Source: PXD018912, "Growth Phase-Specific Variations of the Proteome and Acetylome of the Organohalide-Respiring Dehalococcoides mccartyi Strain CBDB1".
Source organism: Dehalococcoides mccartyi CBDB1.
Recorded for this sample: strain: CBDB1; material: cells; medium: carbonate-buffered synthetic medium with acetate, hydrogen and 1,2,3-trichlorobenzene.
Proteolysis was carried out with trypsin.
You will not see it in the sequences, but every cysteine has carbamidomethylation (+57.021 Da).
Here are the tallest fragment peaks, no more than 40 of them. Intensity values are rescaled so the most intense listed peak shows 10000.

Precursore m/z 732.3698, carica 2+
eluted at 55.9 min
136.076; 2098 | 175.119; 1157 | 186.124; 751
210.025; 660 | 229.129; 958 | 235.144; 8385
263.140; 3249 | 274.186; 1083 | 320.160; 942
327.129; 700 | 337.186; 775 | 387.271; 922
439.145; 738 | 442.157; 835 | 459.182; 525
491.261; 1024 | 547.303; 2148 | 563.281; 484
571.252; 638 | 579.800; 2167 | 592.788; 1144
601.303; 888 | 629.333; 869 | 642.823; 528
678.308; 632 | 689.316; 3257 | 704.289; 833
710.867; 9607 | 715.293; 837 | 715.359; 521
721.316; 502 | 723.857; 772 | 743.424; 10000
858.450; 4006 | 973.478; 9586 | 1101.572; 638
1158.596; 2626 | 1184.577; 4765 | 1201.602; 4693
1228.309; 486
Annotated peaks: 136.076 -> immonium Y, 175.119 -> y1, 186.124 -> internal-GK, 274.186 -> y2, 387.271 -> y3, 491.261 -> b4, 547.303 -> y4, 579.800 -> y10 2+, 629.333 -> y11 2+, 704.289 -> b6-NH3, 721.316 -> b6, 723.857 -> precursor-NH3 2+, 743.424 -> y6, 858.450 -> y7, 973.478 -> y8, 1101.572 -> y9, 1158.596 -> y10
Leading candidate: [+43.0058]-YVGKDDPVCIVR - 55%; YVGK[+43.0058]DDPVCIVR - 30%
Localization is not certain.
Taxon: Dehalococcoides mccartyi; Measured neutral mass: 1462.725 Da